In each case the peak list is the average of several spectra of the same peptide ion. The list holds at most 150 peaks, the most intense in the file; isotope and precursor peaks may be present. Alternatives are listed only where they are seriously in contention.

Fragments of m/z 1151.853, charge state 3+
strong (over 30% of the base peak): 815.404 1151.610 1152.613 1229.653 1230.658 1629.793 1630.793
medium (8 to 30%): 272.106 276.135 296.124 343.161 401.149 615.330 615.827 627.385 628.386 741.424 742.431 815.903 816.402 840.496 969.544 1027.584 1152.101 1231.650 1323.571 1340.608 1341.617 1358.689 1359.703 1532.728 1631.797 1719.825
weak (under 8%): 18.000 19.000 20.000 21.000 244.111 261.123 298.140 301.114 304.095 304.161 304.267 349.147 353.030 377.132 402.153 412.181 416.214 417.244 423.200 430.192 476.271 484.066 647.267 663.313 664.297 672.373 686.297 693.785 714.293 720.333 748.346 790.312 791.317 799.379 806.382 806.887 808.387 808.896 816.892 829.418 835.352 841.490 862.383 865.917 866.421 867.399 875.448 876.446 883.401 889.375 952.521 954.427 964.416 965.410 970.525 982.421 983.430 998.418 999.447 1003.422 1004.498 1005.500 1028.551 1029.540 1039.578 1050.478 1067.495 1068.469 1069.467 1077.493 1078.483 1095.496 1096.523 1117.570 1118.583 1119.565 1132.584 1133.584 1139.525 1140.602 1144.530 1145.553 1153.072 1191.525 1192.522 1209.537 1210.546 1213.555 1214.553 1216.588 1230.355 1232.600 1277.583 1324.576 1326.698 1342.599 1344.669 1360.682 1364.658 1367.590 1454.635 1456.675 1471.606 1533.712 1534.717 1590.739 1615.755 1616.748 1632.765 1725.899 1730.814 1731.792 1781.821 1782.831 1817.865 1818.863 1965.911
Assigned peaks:
304.161 → y2
417.244 → y3
627.385 → y5
741.424 → y6
840.496 → y7
969.544 → y8
1132.584 → y9
1229.653 → y10
615.330 → y10^2
1358.689 → y11
1615.755 → y13
808.387 → y13^2
343.161 → b3
430.192 → b4
664.297 → b6
835.352 → b8
982.421 → b9
1095.496 → b10
1209.537 → b11
1340.608 → b12
1471.606 → b13
952.521 → y8-NH3
476.271 → y8-H2O^2
799.379 → y13-H2O^2
1965.911 → y16-NH3
412.181 → b4-H2O
647.267 → b6-NH3
964.416 → b9-H2O
965.410 → b9-NH3
1077.493 → b10-H2O
1078.483 → b10-NH3
1191.525 → b11-H2O
1192.522 → b11-NH3
1323.571 → b12-NH3
1454.635 → b13-NH3
954.427 → a9
261.123 → internal PY
377.132 → internal NMM
615.827 → y10^2 isotope
628.386 → y5 isotope
742.431 → y6 isotope
808.896 → y13^2 isotope
841.490 → y7 isotope
983.430 → b9 isotope
1133.584 → y9 isotope
1210.546 → b11 isotope
1230.658 → y10 isotope
1231.650 → y10 2nd isotope
1324.576 → b12-NH3 isotope
1341.617 → b12 isotope
1342.599 → b12 2nd isotope
1359.703 → y11 isotope
1616.748 → y13 isotope
Ranked matches:
* NDLSYAGNFLNMMF(diox)STPC(cam)EPYEVNPILER (confident, 99%)
Calculated mass: 3452.5363 Da | Bond coverage: 19 of 28 | Taxon: Escherichia coli

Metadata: The sample material stems from Escherichia coli. For these spectra the fragmentation method was HCD.